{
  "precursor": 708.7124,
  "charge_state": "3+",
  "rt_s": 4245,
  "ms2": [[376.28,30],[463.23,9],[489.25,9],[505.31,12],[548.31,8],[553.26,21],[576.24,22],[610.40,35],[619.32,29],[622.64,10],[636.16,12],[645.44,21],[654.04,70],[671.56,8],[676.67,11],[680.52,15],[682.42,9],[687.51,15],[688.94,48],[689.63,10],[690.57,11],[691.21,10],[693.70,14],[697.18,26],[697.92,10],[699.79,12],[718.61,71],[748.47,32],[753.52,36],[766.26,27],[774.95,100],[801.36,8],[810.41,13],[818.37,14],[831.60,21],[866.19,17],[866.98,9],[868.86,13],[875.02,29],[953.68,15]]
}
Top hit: FADEILESNK[TMT6plex]ENEK[TMT6plex], 99%
Formula: C87[13C]8H152N20[15N]2O32
Monoisotopic mass: 2123.1152 Da
Precursor error: +0.1 ppm
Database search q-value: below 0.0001
Taxon: Homo sapiens
Neutral mass: 2123.115 Da
Explained peaks: y1 at 376.28, b4 at 463.23, y2 at 505.31, a5 at 548.31, b5 at 576.24, y6²⁺ at 610.40, y3 at 619.32, y7²⁺ at 654.04, b10²⁺ at 688.94, y8²⁺ at 718.61, y4 at 748.47, b11²⁺ at 753.52, y9²⁺ at 774.95, b12-H2O²⁺ at 801.36, b12²⁺ at 810.41, b7 at 818.37, y10²⁺ at 831.60, b13²⁺ at 875.02, y12²⁺ at 953.68

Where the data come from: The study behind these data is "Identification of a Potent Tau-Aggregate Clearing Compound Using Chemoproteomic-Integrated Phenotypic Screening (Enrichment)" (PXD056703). Biological source: Homo sapiens. Sample conditions: strain: SH-SY5Y; material: cell lysate; extract: streptavidin enrichment of probe-labelled proteins. Digest: trypsin. Fragmentation by CID; spectra measured on Orbitrap Fusion Lumos. Expect fragment mass errors of up to 0.5 m/z.